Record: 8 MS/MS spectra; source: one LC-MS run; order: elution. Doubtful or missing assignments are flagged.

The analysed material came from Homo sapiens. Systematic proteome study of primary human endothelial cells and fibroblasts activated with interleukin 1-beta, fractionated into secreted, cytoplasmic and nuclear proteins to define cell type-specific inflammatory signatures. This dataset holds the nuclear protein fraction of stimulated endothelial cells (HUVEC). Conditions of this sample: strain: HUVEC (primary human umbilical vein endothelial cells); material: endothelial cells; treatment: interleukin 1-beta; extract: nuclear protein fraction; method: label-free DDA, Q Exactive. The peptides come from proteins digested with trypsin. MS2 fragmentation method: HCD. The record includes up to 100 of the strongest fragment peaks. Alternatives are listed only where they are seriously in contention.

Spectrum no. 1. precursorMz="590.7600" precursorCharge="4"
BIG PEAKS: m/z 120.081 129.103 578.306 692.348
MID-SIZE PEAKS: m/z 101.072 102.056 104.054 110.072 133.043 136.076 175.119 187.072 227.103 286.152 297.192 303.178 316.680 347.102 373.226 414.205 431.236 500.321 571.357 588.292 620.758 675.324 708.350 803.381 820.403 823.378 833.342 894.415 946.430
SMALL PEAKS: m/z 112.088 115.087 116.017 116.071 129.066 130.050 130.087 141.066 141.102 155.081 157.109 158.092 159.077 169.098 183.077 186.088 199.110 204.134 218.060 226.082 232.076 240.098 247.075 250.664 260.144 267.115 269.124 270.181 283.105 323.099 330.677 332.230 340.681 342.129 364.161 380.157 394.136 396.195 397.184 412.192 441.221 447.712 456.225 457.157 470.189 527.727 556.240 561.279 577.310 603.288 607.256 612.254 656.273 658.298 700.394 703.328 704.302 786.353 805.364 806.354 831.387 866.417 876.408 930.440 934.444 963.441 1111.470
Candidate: RKEYMDAC[Carbamidomethyl]GEAN[Deamidated]NQNFQQR [moderate] or RKEYMDAC[Carbamidomethyl]GEANN[Deamidated]QNFQQR [very weak]
Species: Homo sapiens
Peak annotations, taking the likeliest candidate: [(101.072, "Q immonium"), (102.056, "E immonium"), (104.054, "M immonium"), (112.088, "R-NH3 immonium"), (120.081, "F immonium"), (133.043, "C(cam) immonium"), (136.076, "Y immonium"), (157.109, "y1-H2O"), (158.092, "y1-NH3"), (159.077, "int(DA-CO)"), (175.119, "y1"), (187.072, "int(DA)"), (218.060, "int(C[Carbamidomethyl]G)"), (232.076, "int(AC[Carbamidomethyl])"), (247.075, "int(MD)"), (286.152, "y2-NH3"), (303.178, "y2"), (347.102, "int(DAC[Carbamidomethyl])"), (412.192, "b6²⁺"), (431.236, "y3"), (447.712, "b7²⁺"), (527.727, "b8²⁺"), (556.240, "b9²⁺"), (561.279, "y4-NH3"), (577.310, "b4"), (578.306, "y4"), (620.758, "b10²⁺"), (656.273, "b11²⁺"), (675.324, "y5-NH3"), (692.348, "y5"), (708.350, "b5"), (803.381, "y6-NH3"), (805.364, "b6-H2O"), (806.354, "b6-NH3"), (820.403, "y6"), (823.378, "b6"), (866.417, "a7"), (876.408, "b7-H2O"), (894.415, "b7"), (934.444, "y7"), (1111.470, "b9")]

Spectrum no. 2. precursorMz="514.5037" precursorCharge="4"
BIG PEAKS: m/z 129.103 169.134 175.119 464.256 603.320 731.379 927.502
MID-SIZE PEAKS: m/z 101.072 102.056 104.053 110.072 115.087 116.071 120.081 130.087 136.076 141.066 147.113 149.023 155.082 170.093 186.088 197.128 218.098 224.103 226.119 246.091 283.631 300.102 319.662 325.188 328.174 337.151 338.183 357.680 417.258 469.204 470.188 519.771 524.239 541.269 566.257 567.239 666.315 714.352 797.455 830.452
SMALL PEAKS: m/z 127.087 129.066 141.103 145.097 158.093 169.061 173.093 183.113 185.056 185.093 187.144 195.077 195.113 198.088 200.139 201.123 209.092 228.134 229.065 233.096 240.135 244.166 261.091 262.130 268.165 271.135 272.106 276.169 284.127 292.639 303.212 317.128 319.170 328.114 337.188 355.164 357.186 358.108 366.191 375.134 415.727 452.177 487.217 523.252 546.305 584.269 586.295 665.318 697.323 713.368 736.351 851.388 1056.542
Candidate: QKDDPVANMEPVQGENKR [very strong]
Formula: C84H139N27O31S; Species: Homo sapiens
Peak annotations: [(101.072, "a1"), (102.056, "E immonium"), (104.053, "M immonium"), (158.093, "y1-NH3"), (169.134, "int(PV-CO)"), (175.119, "y1"), (186.088, "int(AN)"), (197.128, "int(PV)"), (200.139, "int(VQ-CO)"), (218.098, "int(NM-CO)"), (228.134, "int(VQ)"), (233.096, "int(ME-CO)"), (240.135, "b2-NH3"), (246.091, "int(NM)"), (261.091, "int(ME)"), (268.165, "int(PVA)"), (283.631, "b5-H2O²⁺"), (284.127, "b5-NH3²⁺"), (292.639, "b5²⁺"), (303.212, "y2"), (317.128, "int(ANM)"), (325.188, "int(PVQ)"), (328.114, "int(DDP)"), (355.164, "b3-NH3"), (357.186, "y6-H2O²⁺"), (357.680, "y6-NH3²⁺"), (366.191, "y6²⁺"), (375.134, "int(NME)"), (415.727, "y7²⁺"), (417.258, "y3"), (464.256, "y8²⁺"), (469.204, "b4-H2O"), (470.188, "b4-NH3"), (487.217, "b4"), (519.771, "y9-H2O²⁺"), (546.305, "y4"), (566.257, "b5-H2O"), (567.239, "b5-NH3"), (584.269, "b5"), (586.295, "y5-NH3"), (603.320, "y5"), (665.318, "b6-H2O"), (666.315, "b6-NH3"), (713.368, "y6-H2O"), (714.352, "y6-NH3"), (731.379, "y6"), (830.452, "y7"), (851.388, "b8-NH3"), (927.502, "y8"), (1056.542, "y9")]

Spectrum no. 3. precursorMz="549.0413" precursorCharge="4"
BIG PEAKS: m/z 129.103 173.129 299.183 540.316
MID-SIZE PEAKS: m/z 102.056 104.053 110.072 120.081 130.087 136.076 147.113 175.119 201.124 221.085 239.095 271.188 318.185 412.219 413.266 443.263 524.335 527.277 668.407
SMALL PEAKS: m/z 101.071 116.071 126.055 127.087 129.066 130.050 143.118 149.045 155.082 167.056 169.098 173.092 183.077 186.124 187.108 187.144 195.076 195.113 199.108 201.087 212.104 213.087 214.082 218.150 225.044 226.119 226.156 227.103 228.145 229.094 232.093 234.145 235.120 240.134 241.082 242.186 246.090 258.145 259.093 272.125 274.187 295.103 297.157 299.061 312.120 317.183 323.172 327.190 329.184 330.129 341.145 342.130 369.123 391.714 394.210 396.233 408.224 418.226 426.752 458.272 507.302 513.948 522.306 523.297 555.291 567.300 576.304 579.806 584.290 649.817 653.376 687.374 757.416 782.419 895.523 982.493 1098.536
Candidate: RAAPKEEAEAMNNLKPPQAK [very strong]
Formula: C93H157N29O30S; Species: Homo sapiens
Peak annotations: [(101.071, "Q immonium"), (102.056, "E immonium"), (104.053, "M immonium"), (129.103, "y1-H2O"), (130.087, "y1-NH3"), (147.113, "y1"), (201.124, "y2-NH3"), (218.150, "y2"), (228.145, "b2"), (240.134, "int(AAP)"), (271.188, "a3"), (272.125, "int(AEA)"), (297.157, "int(PQA)"), (299.183, "b3"), (312.120, "int(EEA-H2O)"), (318.185, "b6-H2O²⁺"), (323.172, "int(PPQ)"), (327.190, "b6²⁺"), (329.184, "y3-NH3"), (330.129, "int(EEA)"), (391.714, "b7²⁺"), (394.210, "int(PPQA)"), (396.233, "b4"), (418.226, "b8-H2O²⁺"), (443.263, "y4"), (507.302, "b5-NH3"), (523.297, "y5-NH3"), (524.335, "b5"), (527.277, "b10²⁺"), (540.316, "y5"), (649.817, "b12²⁺"), (653.376, "b6"), (668.407, "y6"), (782.419, "b7"), (895.523, "y8"), (982.493, "b9")]

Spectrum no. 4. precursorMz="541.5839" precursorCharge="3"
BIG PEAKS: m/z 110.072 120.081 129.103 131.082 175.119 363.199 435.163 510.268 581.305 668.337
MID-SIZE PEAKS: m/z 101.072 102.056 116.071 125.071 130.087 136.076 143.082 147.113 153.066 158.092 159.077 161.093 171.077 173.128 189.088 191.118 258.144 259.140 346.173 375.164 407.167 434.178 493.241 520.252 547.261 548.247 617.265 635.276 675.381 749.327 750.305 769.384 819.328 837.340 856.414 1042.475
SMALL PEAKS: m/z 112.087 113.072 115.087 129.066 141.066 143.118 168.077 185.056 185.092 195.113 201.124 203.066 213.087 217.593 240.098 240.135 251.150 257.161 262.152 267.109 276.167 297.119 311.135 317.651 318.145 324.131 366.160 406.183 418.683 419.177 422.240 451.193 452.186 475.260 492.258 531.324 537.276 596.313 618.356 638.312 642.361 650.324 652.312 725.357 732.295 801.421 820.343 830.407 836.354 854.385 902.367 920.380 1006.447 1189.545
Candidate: QGEHLSN[Deamidated]STSAFSTR [very strong]
Formula: C66H103N21O27; Species: Homo sapiens
Peak annotations: [(101.072, "a1"), (102.056, "E immonium"), (110.072, "H immonium"), (112.087, "R-NH3 immonium"), (120.081, "F immonium"), (131.082, "int(SA-CO)"), (141.066, "int(SA-H2O)"), (158.092, "a2"), (159.077, "int(SA)"), (161.093, "int(ST-CO)"), (168.077, "b2-H2O"), (171.077, "int(ST-H2O)"), (173.128, "int(LS-CO)"), (175.119, "y1"), (185.056, "int(SN[Deamidated]-H2O)"), (189.088, "int(ST)"), (201.124, "int(LS)"), (203.066, "int(SN[Deamidated])"), (217.593, "b4-H2O²⁺"), (251.150, "int(HL)"), (259.140, "y2-NH3"), (267.109, "int(EH)"), (276.167, "y2"), (297.119, "b3-H2O"), (317.651, "b6-H2O²⁺"), (318.145, "b6-NH3²⁺"), (324.131, "int(GEH)"), (346.173, "y3-NH3"), (363.199, "y3"), (375.164, "b7-H2O²⁺"), (418.683, "b8-H2O²⁺"), (419.177, "b8-NH3²⁺"), (434.178, "b4-H2O"), (435.163, "b4-NH3"), (452.186, "b4"), (492.258, "y4-H2O"), (493.241, "y4-NH3"), (510.268, "y4"), (547.261, "b5-H2O"), (548.247, "b5-NH3"), (581.305, "y5"), (635.276, "b6-NH3"), (650.324, "y6-H2O"), (668.337, "y6"), (749.327, "b7-H2O"), (750.305, "b7-NH3"), (769.384, "y7"), (836.354, "b8-H2O"), (837.340, "b8-NH3"), (856.414, "y8")]

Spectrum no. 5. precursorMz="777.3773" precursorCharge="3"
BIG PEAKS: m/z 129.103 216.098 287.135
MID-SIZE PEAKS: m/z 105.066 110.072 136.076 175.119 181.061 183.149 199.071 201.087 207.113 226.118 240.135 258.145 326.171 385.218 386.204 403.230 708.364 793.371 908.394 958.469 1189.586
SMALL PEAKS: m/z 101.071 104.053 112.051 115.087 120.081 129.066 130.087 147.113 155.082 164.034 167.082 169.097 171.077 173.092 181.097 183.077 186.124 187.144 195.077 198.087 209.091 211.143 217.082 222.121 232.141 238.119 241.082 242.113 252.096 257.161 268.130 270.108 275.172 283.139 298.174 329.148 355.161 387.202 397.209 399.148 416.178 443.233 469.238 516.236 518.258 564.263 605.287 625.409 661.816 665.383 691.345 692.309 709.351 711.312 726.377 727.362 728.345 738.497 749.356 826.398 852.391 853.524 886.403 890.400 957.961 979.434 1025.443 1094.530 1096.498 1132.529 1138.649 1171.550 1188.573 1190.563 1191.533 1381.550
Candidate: SQAEPLSGNKEPLADTSSN[Deamidated]QQK [very strong]
Formula: C95H156N28O40; Species: Homo sapiens
Peak annotations: [(101.071, "Q immonium"), (129.103, "y1-H2O"), (130.087, "y1-NH3"), (147.113, "y1"), (198.087, "b2-H2O"), (199.071, "b2-NH3"), (216.098, "b2"), (257.161, "y2-H2O"), (258.145, "y2-NH3"), (270.108, "b3-NH3"), (275.172, "y2"), (287.135, "b3"), (298.174, "int(PLS)"), (329.148, "int(QAE)"), (385.218, "y3-H2O"), (386.204, "y3-NH3"), (387.202, "int(SGNK)"), (397.209, "int(PLAD)"), (399.148, "b4-NH3"), (403.230, "y3"), (416.178, "b4"), (469.238, "int(NKEP)"), (518.258, "y4"), (605.287, "y5"), (793.371, "y7"), (908.394, "y8"), (979.434, "y9"), (1171.550, "y11-H2O")]

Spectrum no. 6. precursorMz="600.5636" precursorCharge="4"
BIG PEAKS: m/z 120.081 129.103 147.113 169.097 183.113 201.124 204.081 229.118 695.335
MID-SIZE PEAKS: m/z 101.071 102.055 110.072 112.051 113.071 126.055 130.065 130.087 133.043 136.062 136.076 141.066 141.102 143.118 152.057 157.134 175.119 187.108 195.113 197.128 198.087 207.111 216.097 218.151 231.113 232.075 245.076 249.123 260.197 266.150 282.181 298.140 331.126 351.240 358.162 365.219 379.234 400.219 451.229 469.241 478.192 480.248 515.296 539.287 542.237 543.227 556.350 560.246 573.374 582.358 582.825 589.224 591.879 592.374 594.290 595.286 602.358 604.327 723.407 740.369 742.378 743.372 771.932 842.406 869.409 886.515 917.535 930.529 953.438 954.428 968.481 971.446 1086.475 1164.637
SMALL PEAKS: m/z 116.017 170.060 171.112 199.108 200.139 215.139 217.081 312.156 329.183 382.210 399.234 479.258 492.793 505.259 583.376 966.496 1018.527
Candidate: QSLAC[Carbamidomethyl]PAEPPALPHGLEKDQIK [strong]
Formula: C105H171N29O33S; Species: Homo sapiens
Peak annotations: [(101.071, "a1"), (102.055, "E immonium"), (110.072, "H immonium"), (129.103, "y1-H2O"), (130.087, "y1-NH3"), (133.043, "C(cam) immonium"), (147.113, "y1"), (198.087, "b2-H2O"), (216.097, "b2"), (260.197, "y2"), (312.156, "b3-NH3"), (329.183, "b3"), (382.210, "b4-H2O"), (400.219, "b4"), (542.237, "b5-H2O"), (543.227, "b5-NH3"), (560.246, "b5"), (582.825, "y10²⁺"), (723.407, "y13²⁺"), (771.932, "y14²⁺"), (930.529, "y8"), (954.428, "b9"), (1164.637, "y10")]

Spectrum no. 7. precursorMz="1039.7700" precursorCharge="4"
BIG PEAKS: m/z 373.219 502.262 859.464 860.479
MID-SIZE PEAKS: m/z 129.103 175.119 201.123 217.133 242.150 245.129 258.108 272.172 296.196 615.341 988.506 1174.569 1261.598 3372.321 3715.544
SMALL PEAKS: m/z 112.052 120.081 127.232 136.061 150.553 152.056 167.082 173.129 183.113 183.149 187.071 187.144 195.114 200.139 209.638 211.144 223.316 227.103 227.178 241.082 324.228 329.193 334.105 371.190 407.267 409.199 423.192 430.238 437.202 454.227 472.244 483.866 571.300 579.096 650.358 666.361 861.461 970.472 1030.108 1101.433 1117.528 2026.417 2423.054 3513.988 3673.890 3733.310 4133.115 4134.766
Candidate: VTIQELTAPLLTTAQAKPGETQEEETNSGEEPFIETPR isolated at M+1 [weak] or VTIQELTAPLLTTAQAKPGETQEEETN[Deamidated]SGEEPFIETPR [very weak] or VTIQELTAPLLTTAQAKPGETQ[Deamidated]EEETNSGEEPFIETPR [very weak] or VTIQELTAPLLTTAQ[Deamidated]AKPGETQEEETNSGEEPFIETPR [very weak]
Species: Homo sapiens
Peak annotations, taking the likeliest candidate: [(120.081, "F immonium"), (173.129, "a2"), (175.119, "y1"), (183.113, "b2-H2O"), (183.149, "int(PL-CO)"), (187.071, "int(GE)"), (200.139, "int(AK)"), (201.123, "b2"), (211.144, "int(PL)"), (217.133, "int(PF-CO)"), (227.103, "int(EP)"), (242.150, "int(IQ)"), (245.129, "int(PF)"), (258.108, "int(QE)"), (272.172, "y2"), (296.196, "b3-H2O"), (324.228, "int(PLL)"), (371.190, "int(IQE)"), (373.219, "y3"), (430.238, "y7²⁺"), (502.262, "y4"), (571.300, "b5"), (615.341, "y5"), (859.464, "y7"), (988.506, "y8"), (1174.569, "y10"), (1261.598, "y11")]

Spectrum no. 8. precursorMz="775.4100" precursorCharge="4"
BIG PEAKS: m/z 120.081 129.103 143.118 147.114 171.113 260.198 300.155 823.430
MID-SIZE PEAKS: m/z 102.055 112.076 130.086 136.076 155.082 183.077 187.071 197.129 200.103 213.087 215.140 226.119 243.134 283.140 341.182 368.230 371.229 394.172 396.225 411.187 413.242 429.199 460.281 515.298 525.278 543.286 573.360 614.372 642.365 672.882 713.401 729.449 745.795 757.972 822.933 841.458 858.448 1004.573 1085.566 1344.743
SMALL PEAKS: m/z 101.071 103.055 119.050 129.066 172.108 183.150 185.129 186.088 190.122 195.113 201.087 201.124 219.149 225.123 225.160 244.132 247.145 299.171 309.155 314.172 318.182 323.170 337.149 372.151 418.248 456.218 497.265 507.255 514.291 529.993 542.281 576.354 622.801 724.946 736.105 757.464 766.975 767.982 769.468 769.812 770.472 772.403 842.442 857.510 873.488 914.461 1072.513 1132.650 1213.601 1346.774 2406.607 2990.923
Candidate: GLELEPGAGLFVAQAGGADPDKFQGVIAELK isolated at M+1 [strong]
Formula: C140H221N35O44; Species: Homo sapiens
Peak annotations: [(101.071, "Q immonium"), (102.055, "E immonium"), (120.081, "F immonium"), (129.066, "int(GA)"), (129.103, "y1-H2O"), (130.086, "y1-NH3"), (143.118, "a2"), (147.114, "y1"), (155.082, "int(PG)"), (171.113, "b2"), (172.108, "int(AQ-CO)"), (183.077, "int(AE-H2O)"), (185.129, "int(IA)"), (186.088, "int(QG)"), (187.071, "int(AD)"), (200.103, "int(AQ)"), (201.087, "int(AE)"), (213.087, "int(DP)"), (215.140, "int(LE-CO)"), (219.149, "int(FV-CO)"), (225.123, "int(LE-H2O)"), (226.119, "int(PGA)"), (243.134, "int(LE)"), (247.145, "int(FV)"), (260.198, "y2"), (283.140, "int(PGAG)"), (299.171, "int(VAQ)"), (300.155, "b3"), (314.172, "int(IAE)"), (318.182, "int(GLF)"), (341.182, "int(PDK)"), (371.229, "y3-H2O"), (396.225, "int(PGAGL)"), (413.242, "b4"), (460.281, "y4"), (542.281, "b5"), (543.286, "b5 M+1"), (573.360, "y5"), (672.882, "y12²⁺"), (729.449, "y7"), (822.933, "y16²⁺"), (823.430, "y16²⁺ M+1"), (857.510, "y8"), (858.448, "y17²⁺"), (1004.573, "y9"), (1132.650, "y10"), (1213.601, "b25²⁺"), (1344.743, "y12")]